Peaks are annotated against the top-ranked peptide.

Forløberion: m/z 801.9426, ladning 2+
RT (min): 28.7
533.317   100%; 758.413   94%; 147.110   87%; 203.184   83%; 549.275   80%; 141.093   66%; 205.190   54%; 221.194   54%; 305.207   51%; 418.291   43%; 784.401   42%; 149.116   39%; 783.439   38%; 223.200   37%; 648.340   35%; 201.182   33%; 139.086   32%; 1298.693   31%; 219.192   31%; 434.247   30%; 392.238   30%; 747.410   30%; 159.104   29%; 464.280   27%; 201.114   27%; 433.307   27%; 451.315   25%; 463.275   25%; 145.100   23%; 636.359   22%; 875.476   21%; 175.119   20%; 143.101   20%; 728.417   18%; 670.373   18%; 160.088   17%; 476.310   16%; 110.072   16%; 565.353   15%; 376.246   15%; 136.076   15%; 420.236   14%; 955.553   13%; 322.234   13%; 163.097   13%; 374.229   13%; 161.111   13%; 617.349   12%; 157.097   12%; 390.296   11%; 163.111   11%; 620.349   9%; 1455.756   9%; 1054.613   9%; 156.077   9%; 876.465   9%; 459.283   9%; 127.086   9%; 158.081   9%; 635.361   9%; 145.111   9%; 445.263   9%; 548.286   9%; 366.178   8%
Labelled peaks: 451.315 [y1] | 565.353 [y2] | 728.417 [y3] | 955.553 [y5] | 1054.613 [y6] | 434.247 [b1] | 549.275 [b2] | 648.340 [b3] | 747.410 [b4] | 875.476 [b5] | 420.236 [y4-NH3^2] | 620.349 [a3] | 136.076 [imm(Y)] | 305.207 [whole tag]
Putative peptide: [iTRAQ8plex]-EDVVQYNK[iTRAQ8plex] (90%)
Modifications: an iTRAQ 8-plex tag on the N-terminus and an iTRAQ 8-plex tag on K8
Error: -10.5 ppm
Intensity explained: 21%
Cleavages seen: 7 of 7
Specificity: one end was not made by the enzyme
Order taken from the database: none

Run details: The sample analysed here came from Penaeus vannamei. Sample details: material: hepatopancreas; treatment: white spot syndrome virus infection; time: 12 h post infection. Enzyme used for proteolysis: trypsin. The mass spectrometer used for acquisition was Q Exactive HF.